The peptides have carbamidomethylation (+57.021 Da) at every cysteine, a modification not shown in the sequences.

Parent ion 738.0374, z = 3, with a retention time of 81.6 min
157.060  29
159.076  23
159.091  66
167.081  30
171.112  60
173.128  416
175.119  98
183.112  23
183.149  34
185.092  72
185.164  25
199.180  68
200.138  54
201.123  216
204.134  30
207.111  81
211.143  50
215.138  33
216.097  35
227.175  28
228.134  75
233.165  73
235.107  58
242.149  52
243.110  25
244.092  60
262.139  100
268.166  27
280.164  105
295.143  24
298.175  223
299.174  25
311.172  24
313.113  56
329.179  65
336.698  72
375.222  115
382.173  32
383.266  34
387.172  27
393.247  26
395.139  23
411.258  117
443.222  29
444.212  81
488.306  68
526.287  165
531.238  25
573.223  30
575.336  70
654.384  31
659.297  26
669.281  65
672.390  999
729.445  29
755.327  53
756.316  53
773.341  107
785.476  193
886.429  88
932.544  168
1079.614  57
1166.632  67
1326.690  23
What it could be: {"SLQDSQNLCSFFIPSLLDK": "99%"}
PTMs: only the fixed ones
Theoretical neutral mass: 2211.0882 Da
Mass error: +1.0 ppm
Bonds covered: 16 of 18
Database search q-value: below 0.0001
Protein match: Amine oxidase domain-containing protein (PTTT1_LOCUS4330, A0A8J9X0M0)
Protein's organism: Phaeodactylum tricornutum
Neutral mass: 2211.090 Da
Residues the ladder does not order: S1-L2, D18-K19
Peak identities: PS-H2O internal (167.081), a2 (173.128), b2-H2O (183.112), IP-CO internal (183.149), PS internal (185.092), LL-CO internal (199.180), NL-CO internal (200.138), b2 (201.123), SF-CO internal (207.111), IP internal (211.143), SQ internal (216.097), LL internal (227.175), NL internal (228.134), SF internal (235.107), LQ internal (242.149), QN internal (243.110), QD internal (244.092), y2 (262.139), IPS-H2O internal (280.164), FF internal (295.143), IPS internal (298.175), b3-H2O (311.172), b3 (329.179), y6++ (336.698), y3 (375.222), SFF internal (382.173), y7++ (393.247), CSF internal (395.139), IPSL internal (411.258), SQNL internal (443.222), b4 (444.212), y4 (488.306), PSLLD internal (526.287), b5 (531.238), y5 (575.336), y6-H2O (654.384), b6 (659.297), y6 (672.390), b7-H2O (755.327), b7-NH3 (756.316), b7 (773.341), y7 (785.476), b8 (886.429), y8 (932.544), y9 (1079.614), y10 (1166.632), y11 (1326.690)

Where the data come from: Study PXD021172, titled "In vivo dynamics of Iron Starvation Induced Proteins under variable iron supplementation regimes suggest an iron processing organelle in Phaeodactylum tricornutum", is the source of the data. The sample under study is from Phaeodactylum tricornutum. Conditions of this sample: material: cells. The enzyme used for digestion was trypsin. The data come from Q Exactive Plus.